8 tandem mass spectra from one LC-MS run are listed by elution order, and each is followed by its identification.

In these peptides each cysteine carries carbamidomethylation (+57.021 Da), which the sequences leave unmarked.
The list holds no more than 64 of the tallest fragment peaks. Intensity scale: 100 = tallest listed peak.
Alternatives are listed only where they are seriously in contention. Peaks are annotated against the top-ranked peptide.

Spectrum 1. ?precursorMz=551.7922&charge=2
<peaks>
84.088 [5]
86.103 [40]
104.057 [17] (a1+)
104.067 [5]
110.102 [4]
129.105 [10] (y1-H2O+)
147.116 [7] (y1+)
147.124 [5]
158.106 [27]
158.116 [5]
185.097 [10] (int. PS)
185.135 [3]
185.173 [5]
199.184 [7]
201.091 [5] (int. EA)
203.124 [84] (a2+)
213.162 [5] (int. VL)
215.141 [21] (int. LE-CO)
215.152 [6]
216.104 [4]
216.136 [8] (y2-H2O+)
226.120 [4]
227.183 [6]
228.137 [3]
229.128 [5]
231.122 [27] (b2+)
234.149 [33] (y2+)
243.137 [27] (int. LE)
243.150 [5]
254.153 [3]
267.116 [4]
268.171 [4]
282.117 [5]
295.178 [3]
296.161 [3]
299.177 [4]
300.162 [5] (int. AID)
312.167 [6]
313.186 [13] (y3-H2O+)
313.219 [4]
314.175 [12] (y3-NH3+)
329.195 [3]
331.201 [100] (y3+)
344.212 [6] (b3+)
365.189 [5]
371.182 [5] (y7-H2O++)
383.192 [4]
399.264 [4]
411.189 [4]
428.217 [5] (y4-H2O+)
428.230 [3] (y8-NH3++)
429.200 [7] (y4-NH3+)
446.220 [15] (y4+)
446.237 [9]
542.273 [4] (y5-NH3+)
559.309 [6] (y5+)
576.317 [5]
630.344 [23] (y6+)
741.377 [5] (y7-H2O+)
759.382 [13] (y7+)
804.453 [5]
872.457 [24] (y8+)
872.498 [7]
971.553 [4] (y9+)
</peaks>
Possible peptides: {"MVLEAIDPSK": "very high, 99%"}
Formula: C48H83N11O16S

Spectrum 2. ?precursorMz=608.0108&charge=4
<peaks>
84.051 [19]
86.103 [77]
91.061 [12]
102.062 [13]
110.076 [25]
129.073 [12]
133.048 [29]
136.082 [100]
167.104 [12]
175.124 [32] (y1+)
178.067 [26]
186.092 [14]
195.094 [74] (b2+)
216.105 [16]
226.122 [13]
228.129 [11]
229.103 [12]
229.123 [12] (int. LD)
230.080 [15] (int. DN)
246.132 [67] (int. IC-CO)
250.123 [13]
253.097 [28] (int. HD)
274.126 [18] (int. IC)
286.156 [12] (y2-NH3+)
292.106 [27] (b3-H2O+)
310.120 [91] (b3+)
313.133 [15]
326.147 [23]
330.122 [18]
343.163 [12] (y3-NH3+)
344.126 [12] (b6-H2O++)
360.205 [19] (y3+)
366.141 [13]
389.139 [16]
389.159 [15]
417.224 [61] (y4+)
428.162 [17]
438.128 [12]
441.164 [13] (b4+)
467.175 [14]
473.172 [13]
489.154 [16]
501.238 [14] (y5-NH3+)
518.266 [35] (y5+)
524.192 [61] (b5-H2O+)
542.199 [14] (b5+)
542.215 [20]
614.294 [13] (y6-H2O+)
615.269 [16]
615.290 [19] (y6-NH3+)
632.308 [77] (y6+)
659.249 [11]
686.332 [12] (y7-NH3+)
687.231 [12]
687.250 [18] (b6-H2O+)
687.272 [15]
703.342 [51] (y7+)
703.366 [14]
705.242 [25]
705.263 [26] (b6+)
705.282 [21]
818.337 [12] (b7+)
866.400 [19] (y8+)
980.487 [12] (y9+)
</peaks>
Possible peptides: {"GHDMTYICLDNENYANTGGQR": "very high, 99%"}
Formula: C99H149N31O37S2

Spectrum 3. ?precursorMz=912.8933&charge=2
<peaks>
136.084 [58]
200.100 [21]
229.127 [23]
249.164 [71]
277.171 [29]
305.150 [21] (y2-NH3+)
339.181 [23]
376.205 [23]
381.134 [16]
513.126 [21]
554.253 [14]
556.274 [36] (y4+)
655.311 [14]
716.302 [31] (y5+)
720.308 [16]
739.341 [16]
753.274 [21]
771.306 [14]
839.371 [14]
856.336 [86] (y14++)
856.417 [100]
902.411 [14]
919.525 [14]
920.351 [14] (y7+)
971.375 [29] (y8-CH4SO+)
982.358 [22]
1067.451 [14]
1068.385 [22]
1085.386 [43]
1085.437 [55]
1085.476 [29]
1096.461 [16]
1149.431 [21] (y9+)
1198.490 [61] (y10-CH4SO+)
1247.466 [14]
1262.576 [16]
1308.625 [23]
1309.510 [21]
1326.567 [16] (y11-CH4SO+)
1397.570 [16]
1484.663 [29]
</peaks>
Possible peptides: {"IYSAQINDGM[+15.9949]CYAFR": "high, 90%"}
Formula: C79H117N21O25S2

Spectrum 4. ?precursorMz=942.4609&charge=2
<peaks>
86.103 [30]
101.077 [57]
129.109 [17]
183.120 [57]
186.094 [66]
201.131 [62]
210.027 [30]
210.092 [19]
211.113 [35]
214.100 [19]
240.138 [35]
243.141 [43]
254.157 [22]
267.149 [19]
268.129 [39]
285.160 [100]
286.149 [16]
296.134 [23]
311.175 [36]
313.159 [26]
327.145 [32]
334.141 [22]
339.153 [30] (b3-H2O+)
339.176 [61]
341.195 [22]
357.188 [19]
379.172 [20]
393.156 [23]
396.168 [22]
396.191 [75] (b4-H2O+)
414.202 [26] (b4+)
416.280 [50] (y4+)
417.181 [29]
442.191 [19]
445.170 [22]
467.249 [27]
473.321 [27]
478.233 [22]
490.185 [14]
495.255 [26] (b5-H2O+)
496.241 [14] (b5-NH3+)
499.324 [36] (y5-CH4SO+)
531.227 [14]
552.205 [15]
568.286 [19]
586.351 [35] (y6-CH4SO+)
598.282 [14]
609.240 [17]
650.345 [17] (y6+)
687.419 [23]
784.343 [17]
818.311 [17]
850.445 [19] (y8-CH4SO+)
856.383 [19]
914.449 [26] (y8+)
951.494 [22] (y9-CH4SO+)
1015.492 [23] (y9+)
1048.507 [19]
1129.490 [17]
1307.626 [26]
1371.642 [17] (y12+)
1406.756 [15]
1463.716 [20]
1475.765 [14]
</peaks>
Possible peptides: {"EVQGVLENTYTSM[+15.9949]GIVK": "high, 90%"}
Formula: C81H134N20O29S

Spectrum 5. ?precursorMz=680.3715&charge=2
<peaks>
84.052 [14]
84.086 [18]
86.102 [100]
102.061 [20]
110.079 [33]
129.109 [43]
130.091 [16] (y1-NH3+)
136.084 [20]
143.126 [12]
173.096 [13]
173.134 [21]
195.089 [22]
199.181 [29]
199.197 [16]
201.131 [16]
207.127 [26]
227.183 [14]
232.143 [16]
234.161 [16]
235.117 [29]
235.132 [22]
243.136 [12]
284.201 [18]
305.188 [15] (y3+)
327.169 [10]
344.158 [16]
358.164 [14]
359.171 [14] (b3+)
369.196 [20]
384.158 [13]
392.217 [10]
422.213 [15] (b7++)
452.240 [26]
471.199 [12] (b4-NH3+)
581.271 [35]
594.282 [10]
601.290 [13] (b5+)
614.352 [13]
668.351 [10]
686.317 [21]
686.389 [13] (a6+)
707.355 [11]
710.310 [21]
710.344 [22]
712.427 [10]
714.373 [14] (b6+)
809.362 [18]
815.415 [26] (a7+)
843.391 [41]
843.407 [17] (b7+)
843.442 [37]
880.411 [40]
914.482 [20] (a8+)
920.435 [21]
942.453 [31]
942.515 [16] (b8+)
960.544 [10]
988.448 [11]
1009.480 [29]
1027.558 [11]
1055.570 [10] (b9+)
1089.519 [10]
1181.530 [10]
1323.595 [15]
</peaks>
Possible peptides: {"SDRELLEVIASK": "high, 90%"}
Formula: C58H102N16O21

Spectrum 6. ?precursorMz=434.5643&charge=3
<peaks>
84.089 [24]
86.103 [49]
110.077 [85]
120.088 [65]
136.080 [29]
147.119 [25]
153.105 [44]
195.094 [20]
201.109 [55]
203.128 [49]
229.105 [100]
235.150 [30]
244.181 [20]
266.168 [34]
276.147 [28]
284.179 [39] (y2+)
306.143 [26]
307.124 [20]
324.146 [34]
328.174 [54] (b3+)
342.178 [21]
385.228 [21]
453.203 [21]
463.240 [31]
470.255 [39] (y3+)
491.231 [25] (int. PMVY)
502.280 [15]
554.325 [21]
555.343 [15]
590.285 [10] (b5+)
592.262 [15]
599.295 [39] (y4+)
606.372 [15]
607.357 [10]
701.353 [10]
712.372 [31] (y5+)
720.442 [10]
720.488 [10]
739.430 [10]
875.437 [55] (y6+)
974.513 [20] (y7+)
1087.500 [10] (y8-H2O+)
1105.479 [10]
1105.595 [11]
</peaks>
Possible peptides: {"VPMVYIEWHK": "very high, 99%"}
Formula: C63H92N14O14S

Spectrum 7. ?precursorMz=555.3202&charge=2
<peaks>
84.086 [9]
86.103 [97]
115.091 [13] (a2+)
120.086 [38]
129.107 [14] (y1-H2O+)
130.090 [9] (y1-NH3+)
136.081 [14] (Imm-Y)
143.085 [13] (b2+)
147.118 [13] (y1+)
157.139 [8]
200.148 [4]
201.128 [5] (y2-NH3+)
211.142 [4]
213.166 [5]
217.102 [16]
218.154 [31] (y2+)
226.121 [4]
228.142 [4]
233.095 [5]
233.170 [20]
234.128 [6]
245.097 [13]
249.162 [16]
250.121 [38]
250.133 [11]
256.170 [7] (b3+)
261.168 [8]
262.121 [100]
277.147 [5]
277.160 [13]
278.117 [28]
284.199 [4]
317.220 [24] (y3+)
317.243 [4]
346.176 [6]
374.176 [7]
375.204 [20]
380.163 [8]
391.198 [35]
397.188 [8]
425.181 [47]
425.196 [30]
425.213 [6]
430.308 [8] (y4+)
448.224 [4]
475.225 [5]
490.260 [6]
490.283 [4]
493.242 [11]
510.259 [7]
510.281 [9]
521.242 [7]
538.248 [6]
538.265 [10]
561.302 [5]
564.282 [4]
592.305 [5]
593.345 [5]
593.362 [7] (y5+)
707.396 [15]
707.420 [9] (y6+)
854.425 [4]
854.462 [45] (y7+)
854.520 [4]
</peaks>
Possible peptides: {"AAIFNYIVAK": "very high, 99%"}
Formula: C54H84N12O13

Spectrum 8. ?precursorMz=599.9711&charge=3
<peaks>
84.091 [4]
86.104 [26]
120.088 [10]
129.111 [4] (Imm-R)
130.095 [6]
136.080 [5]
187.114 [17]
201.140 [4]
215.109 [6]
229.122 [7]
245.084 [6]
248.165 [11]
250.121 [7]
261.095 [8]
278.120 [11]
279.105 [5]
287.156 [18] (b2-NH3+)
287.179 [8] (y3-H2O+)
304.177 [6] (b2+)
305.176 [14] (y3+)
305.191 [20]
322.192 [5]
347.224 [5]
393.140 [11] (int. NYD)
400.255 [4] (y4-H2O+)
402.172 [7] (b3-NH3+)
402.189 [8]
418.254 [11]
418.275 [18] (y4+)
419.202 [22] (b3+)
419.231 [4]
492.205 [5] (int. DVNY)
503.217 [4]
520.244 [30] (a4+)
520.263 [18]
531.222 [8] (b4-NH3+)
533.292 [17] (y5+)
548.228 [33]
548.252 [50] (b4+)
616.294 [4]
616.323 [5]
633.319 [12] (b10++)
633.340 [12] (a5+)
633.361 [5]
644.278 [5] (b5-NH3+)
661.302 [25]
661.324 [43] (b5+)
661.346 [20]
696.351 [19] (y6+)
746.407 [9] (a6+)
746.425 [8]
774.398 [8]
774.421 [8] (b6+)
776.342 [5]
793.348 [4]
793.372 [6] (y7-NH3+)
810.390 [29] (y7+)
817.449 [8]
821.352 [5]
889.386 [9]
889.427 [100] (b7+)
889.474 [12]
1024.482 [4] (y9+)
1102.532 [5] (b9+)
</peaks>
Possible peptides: {"FRDELLDVNYDISAK": "very high, 99%"}
Formula: C80H124N20O27

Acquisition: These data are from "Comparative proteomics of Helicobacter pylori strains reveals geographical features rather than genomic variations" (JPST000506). Sample conditions: organism: Helicobacter pylori. Protein digestion was performed with trypsin.